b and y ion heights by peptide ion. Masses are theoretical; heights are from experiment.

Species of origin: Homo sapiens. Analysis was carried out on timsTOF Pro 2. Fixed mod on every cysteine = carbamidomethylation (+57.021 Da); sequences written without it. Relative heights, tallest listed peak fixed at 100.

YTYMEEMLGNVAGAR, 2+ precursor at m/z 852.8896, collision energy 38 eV
303.178 42 y3
374.215 14 y4
428.182 22 b3
473.283 42 y5
587.326 33 y6
644.347 34 y7
688.265 48 b5
757.432 29 y8
817.307 35 b6
888.472 100 y9
948.348 29 b7
1017.515 16 y10
1061.432 92 b8
1146.557 42 y11
1232.496 18 b10
1277.598 7 y12
1440.661 48 y13

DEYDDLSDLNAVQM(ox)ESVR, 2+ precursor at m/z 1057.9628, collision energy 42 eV
245.077 48 b2
274.187 42 y2
408.140 45 b3
490.262 67 y4
523.167 41 b4
637.297 51 y5
638.194 32 b5
751.278 59 b6
765.356 100 y6
838.310 32 b7
864.424 9 y7
935.461 74 y8
953.337 40 b8
1049.504 43 y9
1066.421 26 b9
1162.589 28 y10
1180.464 49 b10
1251.501 23 b11
1350.570 8 b12
1364.647 12 y12
1477.732 25 y13

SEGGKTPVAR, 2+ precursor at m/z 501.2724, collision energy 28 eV
442.277 65 y4
543.325 100 y5
560.267 71 b6
671.420 54 y6
728.441 61 y7
756.389 31 b8
785.463 56 y8
827.426 57 b9
914.505 25 y9

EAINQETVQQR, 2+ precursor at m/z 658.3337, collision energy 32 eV
201.087 10 b2
303.178 22 y2
314.171 25 b3
428.214 12 b4
431.236 44 y3
530.305 61 y4
556.273 18 b5
631.352 100 y5
685.315 22 b6
760.395 77 y6
786.363 20 b7
885.431 10 b8
888.453 40 y7
1002.496 65 y8
1013.490 3 b9
1115.580 23 y9
1186.617 3 y10

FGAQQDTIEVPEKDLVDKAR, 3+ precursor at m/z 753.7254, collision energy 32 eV
276.134 100 b3
374.251 64 y3
404.193 86 b4
532.251 47 b5
585.828 58 y10++
588.346 65 y5
699.883 58 y12++
701.430 34 y6
756.425 61 y13++
806.949 55 y14++
816.457 60 y7
864.462 77 y15++
928.492 83 y16++
990.453 36 b9
1028.039 47 y18++
1056.550 56 y19++
1170.648 31 y10

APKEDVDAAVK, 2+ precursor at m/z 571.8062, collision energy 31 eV
246.181 30 y2
388.255 28 y4
426.235 10 b4
541.262 21 b5
602.351 20 y6
640.330 20 b6
717.378 20 y7
755.357 28 b7
826.394 24 b8
846.420 100 y8
897.431 37 b9
974.515 28 y9
996.500 19 b10
1071.568 10 y10

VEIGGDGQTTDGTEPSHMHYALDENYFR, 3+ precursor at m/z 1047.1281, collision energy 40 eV
571.272 25 b6
728.336 49 y5
756.352 65 b8
890.399 61 y14++
956.447 64 y7
1033.955 39 y17++
1141.992 100 y19++
1192.516 41 y20++
1399.591 28 y25++
1458.647 69 y11

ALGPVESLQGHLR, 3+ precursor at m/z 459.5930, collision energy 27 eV
288.203 37 y2
405.733 90 y7++
425.262 30 y3
470.254 54 y8++
482.283 44 y4
519.788 71 y9++
568.315 100 y10++
596.825 87 y11++
610.342 48 y5
654.346 67 b7
723.426 78 y6
810.458 20 y7
939.501 9 y8
1038.569 44 y9

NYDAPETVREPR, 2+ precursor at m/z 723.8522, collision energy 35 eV
272.172 72 y2
401.214 100 y3
557.315 41 y4
656.384 69 y5
757.432 53 y6
791.321 62 b7
983.527 23 y8
1175.533 48 b10

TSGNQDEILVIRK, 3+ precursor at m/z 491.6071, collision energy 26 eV
416.298 53 y3
515.366 100 y4
603.237 31 b6
614.356 63 y10++
628.450 86 y5
642.867 63 y11++
663.854 40 b12++
686.383 81 y12++
732.279 37 b7
741.535 87 y6
845.364 65 b8
870.577 30 y7
985.604 56 y8

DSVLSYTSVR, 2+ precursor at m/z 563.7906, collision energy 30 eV
203.066 7 b2
302.135 10 b3
361.219 7 y3
415.219 2 b4
462.267 20 y4
502.251 8 b5
625.330 17 y5
712.362 100 y6
766.362 2 b7
825.446 58 y7
924.515 15 y8
1011.547 4 y9

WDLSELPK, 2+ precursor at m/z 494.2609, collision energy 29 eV
244.166 100 y2
302.114 34 b2
357.250 19 y3
415.198 43 b3
486.292 29 y4
573.324 15 y5
631.272 19 b5
686.408 93 y6
744.356 24 b6
801.435 57 y7
841.409 28 b7

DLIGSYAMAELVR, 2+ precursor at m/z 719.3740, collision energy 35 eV
229.118 100 b2
274.187 48 y2
342.202 91 b3
387.271 25 y3
486.256 96 b5
516.314 69 y4
587.351 35 y5
649.319 48 b6
718.392 98 y6
720.356 73 b7
789.429 53 y7
952.492 72 y8
1039.524 44 y9
1096.546 31 y10
1209.630 60 y11

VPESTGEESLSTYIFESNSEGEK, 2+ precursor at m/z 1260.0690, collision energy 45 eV
326.171 100 b3
700.315 89 b7
750.326 70 y7
829.357 36 b8
1139.521 30 y10